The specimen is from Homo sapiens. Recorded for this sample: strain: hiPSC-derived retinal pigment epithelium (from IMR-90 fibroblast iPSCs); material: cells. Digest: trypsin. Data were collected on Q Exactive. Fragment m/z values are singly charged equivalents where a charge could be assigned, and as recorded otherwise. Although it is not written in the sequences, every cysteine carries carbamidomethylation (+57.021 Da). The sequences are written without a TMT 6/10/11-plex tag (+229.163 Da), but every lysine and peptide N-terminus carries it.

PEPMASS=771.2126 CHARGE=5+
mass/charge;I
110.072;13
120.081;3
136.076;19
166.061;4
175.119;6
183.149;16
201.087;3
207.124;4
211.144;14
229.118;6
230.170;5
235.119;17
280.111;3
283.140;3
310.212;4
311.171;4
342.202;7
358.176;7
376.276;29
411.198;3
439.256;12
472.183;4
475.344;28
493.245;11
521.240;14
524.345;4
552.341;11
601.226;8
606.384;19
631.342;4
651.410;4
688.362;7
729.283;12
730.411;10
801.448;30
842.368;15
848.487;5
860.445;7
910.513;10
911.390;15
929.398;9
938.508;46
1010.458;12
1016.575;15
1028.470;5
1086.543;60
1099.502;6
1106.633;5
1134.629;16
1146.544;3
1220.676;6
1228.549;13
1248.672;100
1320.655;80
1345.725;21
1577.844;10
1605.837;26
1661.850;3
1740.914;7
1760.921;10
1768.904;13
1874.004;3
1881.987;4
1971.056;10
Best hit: QCIVAHPVNPPYYIPLVELVPHPETAPTTVDR
Conf.: 99%
Mods: only the fixed ones
Calculated monoisotopic mass: 3851.0283 Da
Share of listed intensity explained: 74%
Cleavages seen: 18 of 31
Protein match: Lambda-crystallin homolog (CRYL1, Q9Y2S2)
Measured neutral mass: 3851.027 Da
Residues whose order the peaks leave open: Q1-I3, P7-V8, P11-Y12, E18-V20, P21-H22, P23-E24, T25-A26, P27-D31
Ion assignments: 110.072 Imm-H; 136.076 Imm-Y; 175.119 y1; 183.149 internal-IP-CO; 207.124 internal-HP-CO; 211.144 internal-IP; 229.118 internal-VE; 230.170 tag ion; 235.119 internal-HP; 310.212 internal-PLV; 311.171 internal-PVN; 342.202 internal-LVE; 358.176 internal-PPY; 439.256 internal-PLVE; 521.240 internal-PPYY; 552.341 internal-PLVEL; 631.342 b3; 651.410 internal-PLVELV; 688.362 y6; 730.411 b4; 801.448 b5; 860.445 y8; 910.513 a6; 938.508 b6; 1086.543 y10; 1106.633 a8; 1134.629 b8; 1220.676 a9; 1248.672 b9; 1320.655 y12; 1345.725 b10; 1577.844 a12; 1605.837 b12; 1661.850 y15; 1740.914 a13; 1760.921 y16; 1768.904 b13; 1874.004 y17; 1881.987 b14; 1971.056 y18